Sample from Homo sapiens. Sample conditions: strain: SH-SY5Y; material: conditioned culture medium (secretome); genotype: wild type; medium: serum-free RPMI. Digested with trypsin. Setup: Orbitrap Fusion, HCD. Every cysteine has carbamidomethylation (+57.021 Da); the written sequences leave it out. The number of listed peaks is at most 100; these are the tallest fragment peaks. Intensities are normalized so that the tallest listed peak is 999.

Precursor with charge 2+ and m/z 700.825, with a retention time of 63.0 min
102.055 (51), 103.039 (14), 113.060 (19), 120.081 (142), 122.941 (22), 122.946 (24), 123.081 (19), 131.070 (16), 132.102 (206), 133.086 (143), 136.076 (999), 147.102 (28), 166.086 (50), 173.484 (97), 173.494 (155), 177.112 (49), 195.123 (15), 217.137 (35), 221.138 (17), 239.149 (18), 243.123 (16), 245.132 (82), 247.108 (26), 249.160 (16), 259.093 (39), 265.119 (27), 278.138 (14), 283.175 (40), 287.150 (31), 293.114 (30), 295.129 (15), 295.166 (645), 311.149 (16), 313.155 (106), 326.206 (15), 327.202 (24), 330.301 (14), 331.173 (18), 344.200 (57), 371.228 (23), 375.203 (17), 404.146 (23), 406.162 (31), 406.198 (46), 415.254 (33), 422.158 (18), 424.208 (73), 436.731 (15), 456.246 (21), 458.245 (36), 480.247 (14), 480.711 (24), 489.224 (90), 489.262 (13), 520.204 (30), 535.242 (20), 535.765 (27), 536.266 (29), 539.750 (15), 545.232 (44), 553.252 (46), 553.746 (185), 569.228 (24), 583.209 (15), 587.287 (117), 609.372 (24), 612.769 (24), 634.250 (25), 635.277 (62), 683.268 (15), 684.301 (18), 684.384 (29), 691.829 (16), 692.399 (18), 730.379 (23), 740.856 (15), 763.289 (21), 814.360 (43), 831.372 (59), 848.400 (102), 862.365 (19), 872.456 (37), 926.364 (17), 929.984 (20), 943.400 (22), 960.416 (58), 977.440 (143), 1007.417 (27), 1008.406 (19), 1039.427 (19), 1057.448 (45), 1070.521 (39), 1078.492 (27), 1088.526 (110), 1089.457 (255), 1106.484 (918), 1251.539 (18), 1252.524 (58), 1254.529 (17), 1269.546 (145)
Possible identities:
* MLVNENFEEYL (prob. 0.99)
Molecular formula: C63H93N13O21S; Monoisotopic mass: 1399.6330 Da; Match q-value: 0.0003; Protein: Retinol-binding protein 1 (RBP1, P09455); Protein positions: 11-21; Measured neutral mass: 1399.635 Da; Termini: one end was not made by the enzyme; Stretches of unproven order: M1-L2, N6-F7
Marked peaks: immonium E (102.06); immonium F (120.08); y1 (132.10); immonium Y (136.08); a2 (217.14); b2 (245.13); int. EE (259.09); int. EY-CO (265.12); int. EY (293.11); y2 (295.17); int. LVN (327.20); b3 (344.20); int. EEY-H2O (404.15); int. FEE (406.16); y3-H2O (406.20); int. EEY (422.16); y3 (424.21); int. LVNE (456.25); b4 (458.25); int. ENFE (520.20); y4-H2O (535.24); y4 (553.25); int. FEEY (569.23); b5 (587.29); b6-NH3 (684.30); y6 (814.36); b7-NH3 (831.37); b7 (848.40); y7 (943.40); b8-NH3 (960.42); b8 (977.44); y8 (1057.45); a9 (1078.49); b9-NH3 (1089.46); b9 (1106.48); b10-H2O (1251.54); b10-NH3 (1252.52); b10 (1269.55)